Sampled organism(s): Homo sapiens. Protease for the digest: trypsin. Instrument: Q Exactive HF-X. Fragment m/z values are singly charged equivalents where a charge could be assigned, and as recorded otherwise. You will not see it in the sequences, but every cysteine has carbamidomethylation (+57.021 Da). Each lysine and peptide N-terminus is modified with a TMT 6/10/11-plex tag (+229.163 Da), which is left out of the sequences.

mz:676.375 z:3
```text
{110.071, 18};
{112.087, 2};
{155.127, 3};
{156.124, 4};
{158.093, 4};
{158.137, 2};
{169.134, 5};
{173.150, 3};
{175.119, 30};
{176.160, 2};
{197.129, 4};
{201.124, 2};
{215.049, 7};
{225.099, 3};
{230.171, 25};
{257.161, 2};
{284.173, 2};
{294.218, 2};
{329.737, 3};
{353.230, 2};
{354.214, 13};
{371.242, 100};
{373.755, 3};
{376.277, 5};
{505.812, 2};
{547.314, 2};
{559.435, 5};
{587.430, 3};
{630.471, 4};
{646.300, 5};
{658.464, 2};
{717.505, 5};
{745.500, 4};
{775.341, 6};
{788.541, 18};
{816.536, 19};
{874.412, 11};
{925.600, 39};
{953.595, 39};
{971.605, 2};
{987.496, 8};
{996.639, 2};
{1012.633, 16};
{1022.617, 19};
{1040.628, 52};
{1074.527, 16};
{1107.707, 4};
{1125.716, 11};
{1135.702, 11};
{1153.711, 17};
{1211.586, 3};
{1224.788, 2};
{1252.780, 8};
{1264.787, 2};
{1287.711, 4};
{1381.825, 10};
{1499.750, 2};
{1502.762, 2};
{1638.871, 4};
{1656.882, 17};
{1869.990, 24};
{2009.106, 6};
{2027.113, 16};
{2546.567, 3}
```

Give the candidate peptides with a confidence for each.
KASAHSIVECDPVR [0.99]

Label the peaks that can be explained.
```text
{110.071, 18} Imm-H;
{112.087, 2} Imm-R-NH3;
{155.127, 3} unassigned;
{156.124, 4} unassigned;
{158.093, 4} y1-NH3;
{158.137, 2} unassigned;
{169.134, 5} internal-PV-CO;
{173.150, 3} unassigned;
{175.119, 30} y1;
{176.160, 2} unassigned;
{197.129, 4} internal-PV;
{201.124, 2} internal-SI;
{215.049, 7} unassigned;
{225.099, 3} internal-HS;
{230.171, 25} intact tag;
{257.161, 2} y2-NH3;
{284.173, 2} unassigned;
{294.218, 2} b1++;
{329.737, 3} b2++;
{353.230, 2} y3-H2O;
{354.214, 13} y3-NH3;
{371.242, 100} y3;
{373.755, 3} unassigned;
{376.277, 5} unassigned;
{505.812, 2} unassigned;
{547.314, 2} unassigned;
{559.435, 5} a1;
{587.430, 3} b1;
{630.471, 4} a2;
{646.300, 5} y5;
{658.464, 2} b2;
{717.505, 5} a3;
{745.500, 4} b3;
{775.341, 6} y6;
{788.541, 18} a4;
{816.536, 19} b4;
{874.412, 11} y7;
{925.600, 39} a5;
{953.595, 39} b5;
{971.605, 2} unassigned;
{987.496, 8} y8;
{996.639, 2} unassigned;
{1012.633, 16} a6;
{1022.617, 19} b6-H2O;
{1040.628, 52} b6;
{1074.527, 16} y9;
{1107.707, 4} unassigned;
{1125.716, 11} a7;
{1135.702, 11} b7-H2O;
{1153.711, 17} b7;
{1211.586, 3} y10;
{1224.788, 2} a8;
{1252.780, 8} b8;
{1264.787, 2} unassigned;
{1287.711, 4} unassigned;
{1381.825, 10} b9;
{1499.750, 2} unassigned;
{1502.762, 2} unassigned;
{1638.871, 4} b11-H2O;
{1656.882, 17} b11;
{1869.990, 24} unassigned;
{2009.106, 6} unassigned;
{2027.113, 16} precursor;
{2546.567, 3} unassigned
```

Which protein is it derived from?
Kinesin-like protein KIF11 (KIF11, P52732), residues 34 to 47.

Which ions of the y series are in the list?
y1, y3, y5, y6, y7, y8, y9 and y10.

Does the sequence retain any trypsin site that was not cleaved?
1, located after K1.

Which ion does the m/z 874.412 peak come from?
That's y7 at m/z 874.412, in other words the last 7 residues (VECDPVR), charge 1+.